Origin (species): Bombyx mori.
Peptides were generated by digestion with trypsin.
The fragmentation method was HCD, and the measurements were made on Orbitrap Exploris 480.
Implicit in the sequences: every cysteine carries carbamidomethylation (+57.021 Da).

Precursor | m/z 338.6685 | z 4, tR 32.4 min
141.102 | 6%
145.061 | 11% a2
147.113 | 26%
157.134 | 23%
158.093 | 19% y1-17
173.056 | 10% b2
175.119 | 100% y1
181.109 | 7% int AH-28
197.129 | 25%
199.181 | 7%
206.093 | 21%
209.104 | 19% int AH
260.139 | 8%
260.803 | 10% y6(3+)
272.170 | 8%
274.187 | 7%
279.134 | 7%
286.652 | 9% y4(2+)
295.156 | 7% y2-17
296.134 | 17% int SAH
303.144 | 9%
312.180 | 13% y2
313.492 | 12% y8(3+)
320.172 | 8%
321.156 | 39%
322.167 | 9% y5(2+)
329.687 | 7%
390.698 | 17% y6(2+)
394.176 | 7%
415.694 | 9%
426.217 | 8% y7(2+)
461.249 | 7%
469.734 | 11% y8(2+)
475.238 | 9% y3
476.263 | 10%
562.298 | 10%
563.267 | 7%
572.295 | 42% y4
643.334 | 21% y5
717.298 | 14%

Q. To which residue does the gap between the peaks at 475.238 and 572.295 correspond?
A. The gap equals 97.057 and corresponds to proline (P), which has a residue mass of 97.053.

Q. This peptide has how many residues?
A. It has 12 residues.

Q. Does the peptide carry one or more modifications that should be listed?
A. No modification to report.

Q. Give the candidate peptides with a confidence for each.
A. GDQLSAHAPYHR [firm]